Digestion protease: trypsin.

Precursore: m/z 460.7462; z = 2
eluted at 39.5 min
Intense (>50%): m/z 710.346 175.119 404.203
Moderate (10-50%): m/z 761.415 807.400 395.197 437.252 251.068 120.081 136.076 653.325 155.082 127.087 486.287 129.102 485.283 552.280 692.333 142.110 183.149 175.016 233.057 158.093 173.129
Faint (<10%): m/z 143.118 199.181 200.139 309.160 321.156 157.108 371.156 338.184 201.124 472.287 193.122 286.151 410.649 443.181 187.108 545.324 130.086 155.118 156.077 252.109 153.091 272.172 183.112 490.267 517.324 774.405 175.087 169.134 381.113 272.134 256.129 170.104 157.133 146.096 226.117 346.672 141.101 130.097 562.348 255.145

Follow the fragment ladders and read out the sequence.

The precursor ion at m/z 460.7462 carries charge 2+, so its neutral mass is 919.478 Da.

The y-ion series, read from the C-terminus, with a start of 19.018 (water plus a proton):
y1 175.119: +156.101 = R
y2 338.184: +163.065 = Y
y3 437.252: +99.068 = V
y4 552.280: +115.028 = D
y5 653.325: +101.045 = T
y6 710.346: +57.021 = G
y7 807.400: +97.054 = P
Whole peptide (MH+) minus the last y ion: 113.09 = L/I

The spectrum is assigned to LPGTDVYR, calculated mass 919.476 Da. Caveat: nothing in these steps tells L from I.

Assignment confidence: 99%
Ion assignments: 175.119 y1+; 338.184 y2+; 437.252 y3+; 552.280 y4+; 653.325 y5+; 710.346 y6+; 807.400 y7+; 404.203 y7++; 157.108 y1-H2O+; 158.093 y1-NH3+; 321.156 y2-NH3+; 692.333 y6-H2O+; 346.672 y6-H2O++; 395.197 y7-H2O++; 183.149 a2+; 127.087 int(PG-CO); 155.082 int(PG); 256.129 int(PGT); 371.156 int(PGTD); 136.076 imm. Y